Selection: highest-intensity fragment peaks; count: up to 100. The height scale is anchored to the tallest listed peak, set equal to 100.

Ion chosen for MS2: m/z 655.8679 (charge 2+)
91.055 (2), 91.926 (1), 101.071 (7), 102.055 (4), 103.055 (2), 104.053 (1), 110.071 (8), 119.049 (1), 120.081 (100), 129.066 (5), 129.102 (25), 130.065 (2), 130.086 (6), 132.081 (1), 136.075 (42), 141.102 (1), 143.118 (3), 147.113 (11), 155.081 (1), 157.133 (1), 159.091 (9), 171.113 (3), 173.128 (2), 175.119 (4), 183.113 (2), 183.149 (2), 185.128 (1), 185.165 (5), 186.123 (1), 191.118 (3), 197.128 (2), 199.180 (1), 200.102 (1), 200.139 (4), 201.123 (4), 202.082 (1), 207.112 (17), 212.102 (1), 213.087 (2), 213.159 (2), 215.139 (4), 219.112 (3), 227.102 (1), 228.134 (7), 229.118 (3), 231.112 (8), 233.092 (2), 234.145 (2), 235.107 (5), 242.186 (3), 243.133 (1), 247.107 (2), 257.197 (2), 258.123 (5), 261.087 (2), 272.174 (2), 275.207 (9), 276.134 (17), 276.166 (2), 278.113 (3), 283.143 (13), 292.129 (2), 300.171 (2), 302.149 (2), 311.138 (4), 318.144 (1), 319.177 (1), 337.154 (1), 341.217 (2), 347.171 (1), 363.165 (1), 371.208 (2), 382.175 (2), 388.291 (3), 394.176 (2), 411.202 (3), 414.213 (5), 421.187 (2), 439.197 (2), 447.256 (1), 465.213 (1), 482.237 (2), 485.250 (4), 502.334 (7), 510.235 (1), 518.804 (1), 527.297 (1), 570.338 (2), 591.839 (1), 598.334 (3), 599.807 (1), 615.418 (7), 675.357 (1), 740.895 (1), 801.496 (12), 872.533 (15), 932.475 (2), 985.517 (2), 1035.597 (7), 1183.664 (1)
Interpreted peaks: a2 101.071 | imm F 120.081 | b2 129.066 | y1-18 129.102 | y1-17 130.086 | imm Y 136.075 | y1 147.113 | imm W 159.091 | int AF-28 191.118 | int LN-28 200.139 | int YA-28 207.112 | int AF 219.112 | int LN 228.134 | int YA 235.107 | int IK 242.186 | y2-18 257.197 | b3-18 258.123 | int WL-28 272.174 | y2 275.207 | b3 276.134 | int FY-28 283.143 | int WL 300.171 | int FY 311.138 | int LNI 341.217 | int AWL 371.208 | int AFY 382.175 | y3 388.291 | a4 411.202 | int WLN 414.213 | b4-18 421.187 | b4 439.197 | a5 482.237 | int AWLN 485.250 | y4 502.334 | b5 510.235 | int WLNI 527.297 | y9(2+) 591.839 | y5 615.418 | y6 801.496 | y7 872.533 | y8 1035.597
Rank 1: GAFYAWLNIKK
Chance of being right: 99%
Lower-ranked matches: none
Monoisotopic mass: 1309.7183 Da | Share of listed intensity explained: 76% | Cleavages seen: 9 of 10 | Species: Coprothermobacter proteolyticus | Order not shown by the fragments: G1-A2

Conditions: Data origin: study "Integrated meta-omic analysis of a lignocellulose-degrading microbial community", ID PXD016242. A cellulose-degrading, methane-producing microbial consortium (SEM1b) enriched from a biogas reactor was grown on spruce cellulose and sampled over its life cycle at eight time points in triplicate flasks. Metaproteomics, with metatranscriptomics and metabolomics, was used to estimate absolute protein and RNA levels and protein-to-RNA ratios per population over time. Experimental condition: organism: SEM1b microbial consortium (Ruminiclostridium thermocellum, Coprothermobacter proteolyticus, Methanothermobacter thermautotrophicus and others); material: cells from culture; medium: spruce cellulose medium; time: 13 h. Enzymatic digestion was performed using trypsin. The peptide ions were fragmented by HCD; the mass spectrometer was Q Exactive.